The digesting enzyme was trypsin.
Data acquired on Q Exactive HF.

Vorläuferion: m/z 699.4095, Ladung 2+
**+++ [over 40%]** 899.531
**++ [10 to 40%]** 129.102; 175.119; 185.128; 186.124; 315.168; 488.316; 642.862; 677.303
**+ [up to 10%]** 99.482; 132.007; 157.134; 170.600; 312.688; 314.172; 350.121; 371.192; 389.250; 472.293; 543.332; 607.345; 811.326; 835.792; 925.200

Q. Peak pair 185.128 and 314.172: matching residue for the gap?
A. The distance between the peaks is 129.044, which fits the residue mass of glutamate (E), 129.043.

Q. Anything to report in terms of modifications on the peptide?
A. No, nothing to report.

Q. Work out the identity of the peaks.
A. a2 = 157.13, y1 = 175.12, b2 = 185.13, int. GK = 186.12, b3 = 314.17, int. EGK = 315.17, b4 = 371.19, y3 = 389.25, y4 = 488.32, y11^2 = 607.35, y12^2 = 642.86, y8 = 899.53

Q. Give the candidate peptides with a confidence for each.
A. IAEGKPAKDVLTR [very strong, 99%]

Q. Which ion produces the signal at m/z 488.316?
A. Peak at m/z 488.316, assigned y4: the last 4 residues (VLTR), charge 1+.

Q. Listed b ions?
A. b2, b3 and b4.

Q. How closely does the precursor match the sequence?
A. The calculated m/z equals 699.4092; accordingly, the error equals +0.5 ppm.